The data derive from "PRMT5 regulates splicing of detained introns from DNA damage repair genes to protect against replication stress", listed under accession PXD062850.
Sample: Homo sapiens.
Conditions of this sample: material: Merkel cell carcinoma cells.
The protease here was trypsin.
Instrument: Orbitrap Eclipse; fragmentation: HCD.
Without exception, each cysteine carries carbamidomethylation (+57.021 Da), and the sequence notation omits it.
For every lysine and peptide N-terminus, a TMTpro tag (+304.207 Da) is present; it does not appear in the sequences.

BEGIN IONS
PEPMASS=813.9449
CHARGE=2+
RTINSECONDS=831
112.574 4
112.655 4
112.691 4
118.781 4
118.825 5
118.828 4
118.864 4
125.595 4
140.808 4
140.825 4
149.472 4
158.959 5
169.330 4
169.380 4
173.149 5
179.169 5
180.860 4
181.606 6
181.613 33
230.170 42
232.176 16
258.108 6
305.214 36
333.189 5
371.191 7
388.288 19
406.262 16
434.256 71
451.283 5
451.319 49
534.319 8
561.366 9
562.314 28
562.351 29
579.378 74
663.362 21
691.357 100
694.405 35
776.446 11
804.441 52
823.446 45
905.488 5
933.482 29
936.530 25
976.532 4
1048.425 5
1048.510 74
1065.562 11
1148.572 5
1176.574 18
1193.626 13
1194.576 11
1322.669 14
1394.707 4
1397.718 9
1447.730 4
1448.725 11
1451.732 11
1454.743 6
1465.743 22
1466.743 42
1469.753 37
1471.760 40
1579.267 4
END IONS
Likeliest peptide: EQEIEDQK - 99%
Modified residues: only the fixed ones; Formula: C57[13C]14H117N13[15N]4O25; Mass error: -0.3 ppm; Share of listed intensity explained: 64%; Bonds covered: 7 of 7; From protein: Serine palmitoyltransferase 1 (SPTLC1, O15269); Protein positions: 223-230; Order not shown by the fragments: none
Peak labels:
258.108,QE internal
305.214,cleaved tag
371.191,QEI internal
406.262,a1
434.256,b1
451.319,y1
534.319,a2
561.366,y2-H2O
562.314,b2
562.351,y2-NH3
579.378,y2
663.362,a3
691.357,b3
694.405,y3
776.446,a4
804.441,b4
823.446,y4
905.488,a5
933.482,b5
936.530,y5
1048.510,b6
1148.572,a7
1176.574,b7
1193.626,y7